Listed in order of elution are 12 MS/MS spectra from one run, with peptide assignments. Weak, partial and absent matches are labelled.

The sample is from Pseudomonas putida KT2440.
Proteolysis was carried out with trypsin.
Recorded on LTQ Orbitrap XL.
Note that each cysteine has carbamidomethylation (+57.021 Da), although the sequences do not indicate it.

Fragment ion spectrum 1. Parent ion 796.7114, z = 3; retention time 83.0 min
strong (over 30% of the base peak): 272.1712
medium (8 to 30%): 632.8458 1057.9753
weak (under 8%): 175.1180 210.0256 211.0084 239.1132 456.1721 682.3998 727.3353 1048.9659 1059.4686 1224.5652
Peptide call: HTSDEAHIFVGVQTHPENDPR isolated at M+2
Match confidence: 0.60
Fragment annotation: 175.1180: y1, 272.1712: y2, 727.3353: y6, 239.1132: b2, 1057.9753: b19(2+), 1048.9659: b19-H2O(2+), 456.1721: int PEND

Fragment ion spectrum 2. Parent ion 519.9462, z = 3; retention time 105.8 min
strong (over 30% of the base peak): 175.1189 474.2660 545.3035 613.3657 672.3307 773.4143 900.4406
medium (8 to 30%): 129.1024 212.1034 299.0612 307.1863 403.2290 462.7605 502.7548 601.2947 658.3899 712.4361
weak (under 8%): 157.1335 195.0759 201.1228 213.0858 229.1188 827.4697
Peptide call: KATN(deam)GQALDLAAVER
Match confidence: 0.85
Not ruled out: KATNGQ(deam)ALDLAAVER [0.05]
Precursor mass error: +0.6 ppm
Cleavages seen: 8 of 14
Fragment annotation (best match): 175.1189: y1, 403.2290: y3, 474.2660: y4, 545.3035: y5, 658.3899: y6, 773.4143: y7, 601.2947: b6, 672.3307: b7, 900.4406: b9, 201.1228: int LD-CO, 229.1188: int LD

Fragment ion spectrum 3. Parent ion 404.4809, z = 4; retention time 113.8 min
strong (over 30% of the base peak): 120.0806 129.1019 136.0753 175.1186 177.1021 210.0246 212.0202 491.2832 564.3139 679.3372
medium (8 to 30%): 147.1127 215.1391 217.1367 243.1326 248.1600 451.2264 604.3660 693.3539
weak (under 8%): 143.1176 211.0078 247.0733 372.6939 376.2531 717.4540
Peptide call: MIKTPYYLIDKTK isolated at M+1
Match confidence: 0.99
Cleavages seen: 6 of 12
Fragment annotation: 147.1127: y1, 248.1600: y2, 376.2531: y3, 491.2832: y4, 604.3660: y5, 717.4540: y6, 129.1019: y1-H2O, 217.1367: a2, 136.0753: immonium Y

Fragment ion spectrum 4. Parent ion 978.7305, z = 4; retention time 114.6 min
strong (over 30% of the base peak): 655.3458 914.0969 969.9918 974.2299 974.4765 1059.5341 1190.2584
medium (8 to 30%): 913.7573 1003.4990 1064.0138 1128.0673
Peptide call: GNTASGSAEKPAASQEAVKDTSASGEAVHLSQEAQQLQK isolated at M+1
Match confidence: 0.55
Fragment annotation: 1059.5341: y9, 655.3458: y11(2+), 1064.0138: y20(2+), 1128.0673: y21(2+), 1003.4990: y29(3+), 913.7573: b29(3+), 974.2299: precursor-NH3(4+), 914.0969: b29(3+)+i, 974.4765: precursor-NH3(4+)+i

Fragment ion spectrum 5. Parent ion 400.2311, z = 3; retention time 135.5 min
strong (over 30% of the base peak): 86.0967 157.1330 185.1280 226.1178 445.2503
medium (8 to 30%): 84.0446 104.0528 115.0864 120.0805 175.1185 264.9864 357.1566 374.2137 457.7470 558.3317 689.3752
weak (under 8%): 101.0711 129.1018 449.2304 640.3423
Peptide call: ALVPQMLAAQR isolated at M+1
Match confidence: 0.99
Cleavages seen: 7 of 10
Fragment annotation: 175.1185: y1, 374.2137: y3, 445.2503: y4, 558.3317: y5, 689.3752: y6, 457.7470: y8(2+), 185.1280: b2, 640.3423: b6, 449.2304: y8-NH3(2+), 157.1330: a2, 226.1178: int PQ, 357.1566: int PQM, 84.0446: immonium Q-NH3, 86.0967: immonium L/I, 101.0711: immonium Q, 104.0528: immonium M

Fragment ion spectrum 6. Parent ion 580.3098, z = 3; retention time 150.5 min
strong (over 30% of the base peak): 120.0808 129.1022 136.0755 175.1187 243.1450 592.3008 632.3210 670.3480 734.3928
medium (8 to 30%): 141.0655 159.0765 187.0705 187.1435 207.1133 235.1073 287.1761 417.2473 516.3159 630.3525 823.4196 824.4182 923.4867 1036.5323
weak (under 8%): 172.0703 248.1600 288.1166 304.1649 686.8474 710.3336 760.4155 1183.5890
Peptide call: GGGVPPTSALEQQVLER isolated at M+1
Match confidence: 0.90
Cleavages seen: 6 of 16
Fragment annotation: 175.1187: y1, 304.1649: y2, 417.2473: y3, 516.3159: y4, 734.3928: y13(2+), 172.0703: b3

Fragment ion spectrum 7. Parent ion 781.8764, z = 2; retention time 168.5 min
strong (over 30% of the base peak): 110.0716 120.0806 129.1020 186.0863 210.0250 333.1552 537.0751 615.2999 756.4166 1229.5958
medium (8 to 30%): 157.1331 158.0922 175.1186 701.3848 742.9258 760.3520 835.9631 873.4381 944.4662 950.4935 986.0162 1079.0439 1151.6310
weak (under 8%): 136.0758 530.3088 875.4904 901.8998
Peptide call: NAFPGMAIDDAINGR isolated at M+1
Match confidence: 0.85
Not ruled out: NAFPGMAIEDAVNGR isolated at M+1 [0.10]
Cleavages seen: 7 of 14
Fragment annotation (best match): 175.1186: y1, 530.3088: y5, 760.3520: y7, 873.4381: y8, 944.4662: y9, 1229.5958: y12, 615.2999: y12(2+), 186.0863: b2, 333.1552: b3, 158.0922: a2, 120.0806: immonium F

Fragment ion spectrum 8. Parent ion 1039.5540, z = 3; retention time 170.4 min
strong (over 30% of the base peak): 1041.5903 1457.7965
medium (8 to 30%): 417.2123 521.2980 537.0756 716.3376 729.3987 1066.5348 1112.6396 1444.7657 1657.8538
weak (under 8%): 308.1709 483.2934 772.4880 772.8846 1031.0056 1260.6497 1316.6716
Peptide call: IIQQLEAEQM(ox)SKEIPTFAPGDTVVVQVK isolated at M+2
Match confidence: 0.45
Not ruled out: IIQQIEAEQM(ox)SKEIPTFAPGDTVVVQVK isolated at M+2 [0.45]
Fragment annotation (best match): 772.4880: y7, 1041.5903: y10, 521.2980: y10(2+), 1112.6396: y11, 1457.7965: y14, 729.3987: y14(2+), 1316.6716: y24(2+), 1444.7657: y26(2+), 483.2934: b4, 772.8846: b13(2+), 1657.8538: b14, 417.2123: int PTFA

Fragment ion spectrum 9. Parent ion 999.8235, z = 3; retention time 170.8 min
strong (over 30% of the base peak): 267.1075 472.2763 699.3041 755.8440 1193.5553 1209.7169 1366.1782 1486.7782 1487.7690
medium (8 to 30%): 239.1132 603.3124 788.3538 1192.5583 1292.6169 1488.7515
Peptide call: HEFGTSAGATSVHDLPNGVQFGLAMPEVK isolated at M+1
Match confidence: 0.50
Not ruled out: HEFGTSAGATSVHDLPN(deam)GVQFGLAMPEVK [0.10]
Fragment annotation (best match): 472.2763: y4, 603.3124: y5, 1486.7782: y14, 267.1075: b2, 699.3041: b14(2+), 755.8440: b15(2+), 239.1132: a2, 1487.7690: y14+i

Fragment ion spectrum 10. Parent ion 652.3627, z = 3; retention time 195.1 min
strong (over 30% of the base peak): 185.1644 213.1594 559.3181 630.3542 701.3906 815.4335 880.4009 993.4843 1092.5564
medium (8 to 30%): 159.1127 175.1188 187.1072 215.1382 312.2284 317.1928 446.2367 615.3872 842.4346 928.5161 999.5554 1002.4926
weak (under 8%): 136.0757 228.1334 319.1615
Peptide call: SVAQQTNLLALNAAIEAAR isolated at M+1
Match confidence: 0.85
Not ruled out: GISQQTNLLALNAAIEAAR isolated at M+1 [0.15]
Cleavages seen: 11 of 18
Fragment annotation (best match): 175.1188: y1, 317.1928: y3, 446.2367: y4, 559.3181: y5, 630.3542: y6, 701.3906: y7, 815.4335: y8, 928.5161: y9, 999.5554: y10, 187.1072: b2, 842.4346: b8, 159.1127: a2, 228.1334: int NL

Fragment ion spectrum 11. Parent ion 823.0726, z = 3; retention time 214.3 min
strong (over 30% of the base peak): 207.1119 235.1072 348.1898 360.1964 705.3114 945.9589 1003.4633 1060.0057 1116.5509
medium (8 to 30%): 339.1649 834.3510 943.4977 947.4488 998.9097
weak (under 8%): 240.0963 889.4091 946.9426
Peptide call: AYLLDLQDRICSALETEDGGAR isolated at M+1
Match confidence: 0.90
Cleavages seen: 9 of 21
Fragment annotation: 360.1964: y4, 705.3114: y7, 834.3510: y8, 947.4488: y9, 889.4091: y16(2+), 945.9589: y17(2+), 1003.4633: y18(2+), 1060.0057: y19(2+), 1116.5509: y20(2+), 235.1072: b2, 348.1898: b3, 207.1119: a2

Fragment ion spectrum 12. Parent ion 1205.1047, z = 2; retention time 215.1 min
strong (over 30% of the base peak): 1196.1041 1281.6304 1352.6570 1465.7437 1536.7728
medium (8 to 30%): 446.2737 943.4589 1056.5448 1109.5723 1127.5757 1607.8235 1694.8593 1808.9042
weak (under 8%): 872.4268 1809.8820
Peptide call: VKGEWNSAAIAGDMAANLYGLTR isolated at M+1
Match confidence: 0.90
Cleavages seen: 9 of 22
Fragment annotation: 446.2737: y4, 1109.5723: y10, 1281.6304: y12, 1352.6570: y13, 1465.7437: y14, 1536.7728: y15, 1607.8235: y16, 1694.8593: y17, 1808.9042: y18, 872.4268: b8, 943.4589: b9, 1056.5448: b10, 1127.5757: b11, 1196.1041: precursor-NH3(2+)